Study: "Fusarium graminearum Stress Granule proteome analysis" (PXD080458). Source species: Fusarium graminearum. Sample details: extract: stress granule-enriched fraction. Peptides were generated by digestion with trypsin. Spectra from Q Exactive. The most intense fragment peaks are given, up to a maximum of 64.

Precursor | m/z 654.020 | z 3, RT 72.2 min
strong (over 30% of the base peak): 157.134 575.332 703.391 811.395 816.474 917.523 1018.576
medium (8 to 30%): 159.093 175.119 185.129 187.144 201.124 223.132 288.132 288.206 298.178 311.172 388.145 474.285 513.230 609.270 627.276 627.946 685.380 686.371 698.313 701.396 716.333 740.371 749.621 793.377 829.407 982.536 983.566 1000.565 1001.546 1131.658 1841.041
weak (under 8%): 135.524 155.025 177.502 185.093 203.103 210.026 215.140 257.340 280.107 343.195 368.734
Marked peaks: [(175.119, "y1"), (288.206, "y2"), (474.285, "y3"), (575.332, "y4"), (703.391, "y5"), (816.474, "y6"), (917.523, "y7"), (1018.576, "y8"), (1131.658, "y9"), (185.129, "b2"), (829.407, "b9"), (685.380, "y5-H2O"), (686.371, "y5-NH3"), (343.195, "y5-H2O 2+"), (1000.565, "y8-H2O"), (1001.546, "y8-NH3"), (311.172, "b4-H2O"), (698.313, "b8-H2O"), (811.395, "b9-H2O"), (157.134, "a2"), (185.093, "int TT-H2O"), (187.144, "int IT-CO"), (201.124, "int LS"), (203.103, "int TT"), (215.140, "int IT"), (388.145, "int SGQD"), (159.093, "immonium W")]
Best hit: ALSGQDGSIITTLQTWLR
ID confidence: confident
PTMs: none
Molecular formula: C86H142N24O28
Share of listed intensity explained: 78%
Neutral mass: 1959.038 Da